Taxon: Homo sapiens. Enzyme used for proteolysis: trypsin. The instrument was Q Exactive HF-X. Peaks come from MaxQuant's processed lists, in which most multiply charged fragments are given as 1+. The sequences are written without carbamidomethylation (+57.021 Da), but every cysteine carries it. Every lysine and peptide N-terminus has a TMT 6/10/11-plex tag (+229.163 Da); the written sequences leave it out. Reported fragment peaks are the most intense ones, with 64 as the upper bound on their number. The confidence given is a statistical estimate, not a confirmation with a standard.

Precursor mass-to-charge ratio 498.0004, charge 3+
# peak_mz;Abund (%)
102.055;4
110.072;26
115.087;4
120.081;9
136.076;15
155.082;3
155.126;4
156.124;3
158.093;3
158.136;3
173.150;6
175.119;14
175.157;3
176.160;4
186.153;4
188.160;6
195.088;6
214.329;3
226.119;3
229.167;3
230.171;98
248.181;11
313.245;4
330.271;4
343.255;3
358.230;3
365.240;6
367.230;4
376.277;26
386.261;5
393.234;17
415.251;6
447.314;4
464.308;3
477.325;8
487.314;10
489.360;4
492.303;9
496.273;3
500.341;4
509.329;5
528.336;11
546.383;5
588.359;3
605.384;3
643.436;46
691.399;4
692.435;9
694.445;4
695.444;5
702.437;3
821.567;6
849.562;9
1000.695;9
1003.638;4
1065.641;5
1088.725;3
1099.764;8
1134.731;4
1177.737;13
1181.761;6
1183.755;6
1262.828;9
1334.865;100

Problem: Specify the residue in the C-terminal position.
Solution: K, that is, lysine.

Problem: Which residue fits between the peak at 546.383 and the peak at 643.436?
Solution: They sit 97.053 apart, and that matches proline (P) (residue mass 97.053).

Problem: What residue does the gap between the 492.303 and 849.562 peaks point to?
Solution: Gap: 357.259 | Match: lysine (K) with a TMT 6/10/11-plex tag | Residue mass: 357.258

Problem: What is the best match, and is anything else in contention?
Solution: YVKPGLK
P(correct): 0.99

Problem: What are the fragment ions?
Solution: tag ion = 230.171; y4 = 643.436; y1 = 376.277; b1 = 393.234; imm. Y = 136.076; b3 = 849.562; b2 = 492.303; y5 = 1000.695; y6 = 1099.764; a1 = 365.240; a3 = 821.567; y3 = 546.383; y2 = 489.360; b5 = 1003.638; a2 = 464.308

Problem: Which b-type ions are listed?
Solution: b1, b2, b3 and b5.

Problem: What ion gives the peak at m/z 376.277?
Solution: m/z 376.277 is due to y1, that is, the last residue (K), charge 1+.